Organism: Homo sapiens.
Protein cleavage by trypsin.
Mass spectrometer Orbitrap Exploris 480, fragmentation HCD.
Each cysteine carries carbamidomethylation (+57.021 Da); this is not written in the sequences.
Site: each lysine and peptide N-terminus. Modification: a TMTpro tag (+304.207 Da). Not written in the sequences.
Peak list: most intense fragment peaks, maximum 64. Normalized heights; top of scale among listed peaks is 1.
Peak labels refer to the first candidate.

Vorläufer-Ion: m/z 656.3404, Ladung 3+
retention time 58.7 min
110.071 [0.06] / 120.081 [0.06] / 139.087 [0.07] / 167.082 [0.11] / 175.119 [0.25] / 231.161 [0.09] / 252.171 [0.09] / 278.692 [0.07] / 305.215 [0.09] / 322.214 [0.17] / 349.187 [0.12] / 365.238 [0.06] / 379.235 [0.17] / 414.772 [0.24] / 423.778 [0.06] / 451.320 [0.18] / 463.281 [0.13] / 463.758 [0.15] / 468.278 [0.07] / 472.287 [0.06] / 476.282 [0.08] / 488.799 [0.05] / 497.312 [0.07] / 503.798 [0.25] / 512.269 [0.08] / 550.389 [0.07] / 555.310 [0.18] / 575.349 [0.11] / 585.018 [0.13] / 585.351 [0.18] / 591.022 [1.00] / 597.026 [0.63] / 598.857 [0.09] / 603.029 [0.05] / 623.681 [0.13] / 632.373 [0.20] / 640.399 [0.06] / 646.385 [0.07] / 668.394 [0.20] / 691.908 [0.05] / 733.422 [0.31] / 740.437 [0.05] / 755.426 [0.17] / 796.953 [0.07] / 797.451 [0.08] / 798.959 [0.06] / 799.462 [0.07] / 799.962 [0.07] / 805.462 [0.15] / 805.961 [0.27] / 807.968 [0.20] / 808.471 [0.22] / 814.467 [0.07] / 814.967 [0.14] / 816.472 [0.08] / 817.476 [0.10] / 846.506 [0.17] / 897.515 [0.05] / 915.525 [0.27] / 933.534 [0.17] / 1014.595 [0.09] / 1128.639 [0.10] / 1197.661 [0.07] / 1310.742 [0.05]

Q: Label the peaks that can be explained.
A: 175.119 is y1, 231.161 is b1++, 305.215 is tag ion, 322.214 is b3-H3PO4++, 379.235 is b4-H3PO4++, 476.282 is y4, 512.269 is b6-H3PO4++, 575.349 is y5, 623.681 is precursor-H3PO4+++, 632.373 is y6, 733.422 is y7, 846.506 is y8, 915.525 is y9-H3PO4, 1014.595 is y10-H3PO4, 1128.639 is y11-H3PO4

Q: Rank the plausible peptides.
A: RLS[Phospho]NVS[Phospho]LTGVSTIR
Posterior probability: 99%

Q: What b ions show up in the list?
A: b1.

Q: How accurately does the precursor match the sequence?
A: By calculation the m/z is 656.3398, which means an error of +1.0 ppm.

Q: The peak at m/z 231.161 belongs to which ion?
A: The identity of the m/z 231.161 peak is b1++: the first residue (R), charge 2+.